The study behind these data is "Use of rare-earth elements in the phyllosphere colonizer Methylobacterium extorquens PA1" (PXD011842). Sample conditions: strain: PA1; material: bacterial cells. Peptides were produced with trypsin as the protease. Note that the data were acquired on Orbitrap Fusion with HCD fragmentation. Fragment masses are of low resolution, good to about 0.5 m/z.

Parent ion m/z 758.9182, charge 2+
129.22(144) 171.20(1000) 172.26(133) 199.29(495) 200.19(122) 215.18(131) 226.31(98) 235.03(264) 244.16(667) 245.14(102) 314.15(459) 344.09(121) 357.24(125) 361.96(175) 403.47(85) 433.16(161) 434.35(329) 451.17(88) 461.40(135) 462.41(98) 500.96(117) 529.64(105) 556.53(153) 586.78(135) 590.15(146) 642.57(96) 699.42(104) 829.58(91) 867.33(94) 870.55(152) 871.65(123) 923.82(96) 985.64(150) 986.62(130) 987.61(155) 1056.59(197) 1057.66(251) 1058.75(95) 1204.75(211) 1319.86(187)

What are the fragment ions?
244.16 = y2; 357.24 = y3; 642.57 = y6; 870.55 = y8; 985.64 = y9; 1056.59 = y10; 199.29 = b2; 314.15 = b3; 461.40 = b4; 171.20 = a2; 433.16 = a4

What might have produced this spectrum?
VVDFADLDLATLPK - secure, 99%